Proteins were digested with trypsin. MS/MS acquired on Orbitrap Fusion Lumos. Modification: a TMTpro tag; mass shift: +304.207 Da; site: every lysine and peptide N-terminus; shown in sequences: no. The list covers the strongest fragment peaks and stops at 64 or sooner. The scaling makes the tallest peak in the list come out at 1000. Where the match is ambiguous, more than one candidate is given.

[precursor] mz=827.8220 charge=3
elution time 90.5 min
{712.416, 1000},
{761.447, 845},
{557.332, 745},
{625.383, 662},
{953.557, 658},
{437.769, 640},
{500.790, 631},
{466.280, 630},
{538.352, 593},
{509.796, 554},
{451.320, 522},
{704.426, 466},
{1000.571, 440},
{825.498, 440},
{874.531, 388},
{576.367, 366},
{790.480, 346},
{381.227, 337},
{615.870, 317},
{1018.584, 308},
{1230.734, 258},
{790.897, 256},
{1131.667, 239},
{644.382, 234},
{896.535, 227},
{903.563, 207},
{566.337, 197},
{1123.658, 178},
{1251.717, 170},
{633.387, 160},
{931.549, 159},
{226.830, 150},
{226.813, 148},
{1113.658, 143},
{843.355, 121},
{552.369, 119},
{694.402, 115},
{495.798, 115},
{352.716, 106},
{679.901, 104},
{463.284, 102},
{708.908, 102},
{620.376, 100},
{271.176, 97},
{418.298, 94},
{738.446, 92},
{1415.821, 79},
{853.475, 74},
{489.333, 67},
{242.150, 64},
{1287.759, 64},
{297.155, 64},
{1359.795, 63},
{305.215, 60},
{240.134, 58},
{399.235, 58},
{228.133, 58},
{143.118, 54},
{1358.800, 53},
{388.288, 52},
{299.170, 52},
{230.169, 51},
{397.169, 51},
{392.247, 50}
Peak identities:
ion	m/z
y1 +K	451.32
y2 +S	538.35
y3 +S	625.38
y4 +S	712.42
y5 +L	825.50
y6 +A	896.54
y7 +G	953.56
y9 +GI	1123.66
y11 +GA	1251.72
b1 +S	392.25
b2 +A	463.28
b3 +I	576.37
b4 +G	633.39
b5 +A	704.43
b6 +G	761.45
b7 +L	874.53
b8 +G	931.55
b9 +S	1018.58
b10 +L	1131.67
b11 +V	1230.73
b12 +G	1287.76
b13 +A	1358.80
b14 +G	1415.82
y4-H2O	694.40
b9-H2O	1000.57
b10-H2O	1113.66
a8	903.56
GLG internal	228.13
AIG internal	242.15
IGAG internal	299.17
cleaved tag	305.22
b13 iso1	1359.80
Suggested sequence: SAIGAGLGSLVGAGIGALSSSK
Estimated probability: 99%
Mods: only the fixed ones
Molecular formula: C96[13C]14H191N25[15N]4O34
Calculated monoisotopic mass: 2480.4459 Da
Precursor error: -0.7 ppm
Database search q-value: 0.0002